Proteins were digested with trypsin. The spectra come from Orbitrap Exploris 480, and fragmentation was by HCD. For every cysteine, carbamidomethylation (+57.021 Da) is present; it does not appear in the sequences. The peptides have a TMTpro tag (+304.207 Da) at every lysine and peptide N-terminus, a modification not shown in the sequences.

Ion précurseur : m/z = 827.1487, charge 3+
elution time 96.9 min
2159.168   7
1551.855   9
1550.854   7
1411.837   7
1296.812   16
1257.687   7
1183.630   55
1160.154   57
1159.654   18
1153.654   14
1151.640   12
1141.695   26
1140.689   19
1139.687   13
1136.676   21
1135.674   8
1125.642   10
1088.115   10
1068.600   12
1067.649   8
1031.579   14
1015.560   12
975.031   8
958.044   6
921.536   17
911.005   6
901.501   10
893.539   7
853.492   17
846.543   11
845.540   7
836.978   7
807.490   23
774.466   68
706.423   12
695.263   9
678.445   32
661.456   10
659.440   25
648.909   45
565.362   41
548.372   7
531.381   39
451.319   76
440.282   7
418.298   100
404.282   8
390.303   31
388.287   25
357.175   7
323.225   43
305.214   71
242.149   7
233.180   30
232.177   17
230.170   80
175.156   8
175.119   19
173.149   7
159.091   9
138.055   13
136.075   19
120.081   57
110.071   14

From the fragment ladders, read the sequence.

The uncharged mass of the precursor at m/z 827.1487 (3+) is 2478.424 Da.

y series, reading in from the C-terminus, initial value water plus a proton (19.018):
y1 451.319: +432.301 = K(+304.21)
y2 565.362: +114.043 = N
y3 678.445: +113.083 = L/I
y4 807.490: +129.045 = E
y6 1296.812: +489.322 = a gap consistent with G + K(+304.21)
y7 1411.837: +115.025 = perhaps D
Whole peptide (MH+) minus the last y ion: 1067.59 = an open gap

Series: b; read from: N-terminus; start: a proton (1.007):
b1 418.298: +417.291 = L/I with the terminal +304.21
b2 531.381: +113.083 = L/I
b3 659.440: +128.059 = Q
b4 774.466: +115.026 = D
b5 921.536: +147.070 = F
b6 1068.600: +147.064 = F
b7 1183.630: +115.030 = perhaps D

Partial sequence: LLQDFF[gap 115.030][gap 489.322]ELNK. Each L may be isoleucine.

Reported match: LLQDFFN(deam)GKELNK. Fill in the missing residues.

The gap of 115.030 is N(deam), calculated 115.027.
The gap of 489.322 is GK(tmtpro), calculated 489.324.
Whole peptide: calculated 2478.430 Da, measured 2478.424.

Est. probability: 99%
Ion assignments:
451.319 → y1
565.362 → y2
678.445 → y3
807.490 → y4
1296.812 → y6
648.909 → y6++
1411.837 → y7
706.423 → y7++
853.492 → y9++
911.005 → y10++
975.031 → y11++
1031.579 → y12++
418.298 → b1
531.381 → b2
659.440 → b3
774.466 → b4
921.536 → b5
1068.600 → b6
1183.630 → b7
836.978 → b9++
901.501 → b10++
958.044 → b11++
390.303 → a1
893.539 → a5
242.149 → LQ internal
357.175 → LQD internal
120.081 → F immonium
305.214 → cleaved tag